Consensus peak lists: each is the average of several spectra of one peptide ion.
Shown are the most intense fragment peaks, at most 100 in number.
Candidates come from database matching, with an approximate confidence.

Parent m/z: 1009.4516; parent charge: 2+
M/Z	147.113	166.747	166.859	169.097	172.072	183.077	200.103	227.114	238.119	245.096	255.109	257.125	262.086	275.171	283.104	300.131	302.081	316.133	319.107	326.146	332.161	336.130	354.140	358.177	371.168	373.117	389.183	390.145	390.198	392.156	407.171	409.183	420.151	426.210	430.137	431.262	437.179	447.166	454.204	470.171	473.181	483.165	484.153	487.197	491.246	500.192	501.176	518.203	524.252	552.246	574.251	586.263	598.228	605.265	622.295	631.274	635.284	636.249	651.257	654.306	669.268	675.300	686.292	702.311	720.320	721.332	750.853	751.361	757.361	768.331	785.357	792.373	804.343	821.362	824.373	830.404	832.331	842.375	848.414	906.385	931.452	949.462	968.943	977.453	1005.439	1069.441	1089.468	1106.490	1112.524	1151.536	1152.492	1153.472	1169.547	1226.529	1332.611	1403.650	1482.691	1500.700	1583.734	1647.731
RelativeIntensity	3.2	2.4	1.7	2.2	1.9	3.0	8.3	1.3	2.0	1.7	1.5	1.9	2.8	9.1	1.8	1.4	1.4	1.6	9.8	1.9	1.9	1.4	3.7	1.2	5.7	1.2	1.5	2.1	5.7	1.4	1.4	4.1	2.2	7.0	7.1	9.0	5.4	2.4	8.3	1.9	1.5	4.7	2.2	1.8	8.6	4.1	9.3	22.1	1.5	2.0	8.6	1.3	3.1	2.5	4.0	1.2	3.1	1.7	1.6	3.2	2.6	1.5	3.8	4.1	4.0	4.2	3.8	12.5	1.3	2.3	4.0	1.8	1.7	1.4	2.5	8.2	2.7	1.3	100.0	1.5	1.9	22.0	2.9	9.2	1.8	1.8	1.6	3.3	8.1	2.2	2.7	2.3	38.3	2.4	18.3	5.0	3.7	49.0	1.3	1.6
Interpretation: AQGNM[+15.9949]PAYGYTPPYTDGAK
How sure: 99%
Next best: n/a
PTMs: oxidation on M5 | Chemical formula: C89H128N22O30S | Cleavages seen: 16 of 18 | Stretches of unproven order: A1-Q2, G17-A18
Assignments: y8 = 848.414 | y14 = 1500.700 | y11 = 1169.547 | b5 = 518.203 | y9 = 949.462 | y12 = 1332.611 | y7 = 751.361 | int. GNM[+15.9949] = 319.107 | b5-NH3 = 501.176 | precursor-CH4SO++ = 977.453 | y3 = 275.171 | int. PPYTD = 574.251 | y5 = 491.246 | b2 = 200.103 | b5-CH4SO = 454.204 | y8-H2O = 830.404 | y10 = 1112.524 | y4 = 390.198 | b4 = 371.168 | y13 = 1403.650 | b5-H2O = 500.192 | b7-CH4SO = 622.295 | b8-CH4SO = 785.357 | b7 = 686.292 | y14++ = 750.853 | y14-H2O = 1482.691 | b4-NH3 = 354.140 | b11-CH4SO = 1106.490 | y1 = 147.113 | y6 = 654.306 | b6-NH3 = 598.228 | b2-NH3 = 183.077 | int. NM[+15.9949] = 262.086 | b8-NH3 = 832.331 | b7-NH3 = 669.268 | int. PYTDGA = 605.265 | y15++ = 824.373 | int. QGNM[+15.9949] = 447.166 | b11-NH3 = 1153.472 | int. PA = 169.097 | y11-H2O = 1151.536 | int. PAYGY = 552.246 | int. PAY = 332.161 | int. GN = 172.072 | y9-H2O = 931.452 | b3 = 257.125 | y15-CH4SO++ = 792.373 | b10-CH4SO = 1005.439 | b10 = 1069.441 | int. M[+15.9949]P = 245.096 | int. M[+15.9949]PA = 316.133 | y15 = 1647.731 | int. PAYG = 389.183 | b9 = 906.385 | int. QGN = 300.131 | b9-CH4SO = 842.375 | y15-CH4SO = 1583.734 | int. PPY = 358.177 | int. PPYTDG = 631.274

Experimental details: Sample organism: Escherichia coli. Spectra were acquired by HCD fragmentation.